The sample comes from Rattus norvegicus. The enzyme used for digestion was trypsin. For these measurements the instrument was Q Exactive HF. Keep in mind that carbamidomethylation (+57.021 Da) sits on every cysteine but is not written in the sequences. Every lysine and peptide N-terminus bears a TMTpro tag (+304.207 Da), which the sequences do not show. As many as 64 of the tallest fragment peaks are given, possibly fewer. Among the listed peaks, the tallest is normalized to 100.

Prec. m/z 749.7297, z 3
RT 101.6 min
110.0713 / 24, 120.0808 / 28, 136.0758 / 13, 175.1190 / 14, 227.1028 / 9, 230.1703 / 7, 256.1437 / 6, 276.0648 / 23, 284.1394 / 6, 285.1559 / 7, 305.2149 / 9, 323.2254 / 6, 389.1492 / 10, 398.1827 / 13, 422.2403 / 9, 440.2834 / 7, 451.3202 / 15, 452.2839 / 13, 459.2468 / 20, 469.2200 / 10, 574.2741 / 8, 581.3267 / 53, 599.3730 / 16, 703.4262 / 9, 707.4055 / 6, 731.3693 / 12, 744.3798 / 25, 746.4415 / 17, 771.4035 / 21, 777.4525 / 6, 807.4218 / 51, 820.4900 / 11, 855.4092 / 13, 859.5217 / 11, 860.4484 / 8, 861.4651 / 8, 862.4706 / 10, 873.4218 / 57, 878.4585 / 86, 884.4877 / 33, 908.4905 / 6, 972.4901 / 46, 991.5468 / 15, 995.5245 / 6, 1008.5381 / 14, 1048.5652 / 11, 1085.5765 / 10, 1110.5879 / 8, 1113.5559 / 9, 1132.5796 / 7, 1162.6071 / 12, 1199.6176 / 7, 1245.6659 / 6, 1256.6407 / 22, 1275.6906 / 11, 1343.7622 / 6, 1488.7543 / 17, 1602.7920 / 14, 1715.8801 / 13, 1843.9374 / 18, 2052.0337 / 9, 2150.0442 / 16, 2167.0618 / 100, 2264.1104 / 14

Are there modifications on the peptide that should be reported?
No modification to report.

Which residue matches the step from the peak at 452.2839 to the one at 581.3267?
The gap amounts to 129.0428; the matching residue is glutamate (E) at residue mass 129.0426.

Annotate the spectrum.
immonium H (110.0713) | immonium F (120.0808) | y1 (175.1190) | int(EP) (227.1028) | int(LGN) (285.1559) | whole tag (305.2149) | b1 (452.2839) | y3 (459.2468) | y4 (574.2741) | b2 (581.3267) | y6 (744.3798) | b4 (807.4218) | y7-H2O (855.4092) | b5-H2O (860.4484) | y7 (873.4218) | b5 (878.4585) | y8 (972.4901) | b6 (991.5468) | b7 (1048.5652) | y9 (1085.5765) | b8 (1162.6071) | y10 (1199.6176) | y11 (1256.6407) | b9 (1275.6906)

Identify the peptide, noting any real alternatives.
FEPEALGNLVEGLDFHR
Posterior probability: 99%

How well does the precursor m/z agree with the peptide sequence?
Calculated m/z 749.7292 implies an error of +0.7 ppm.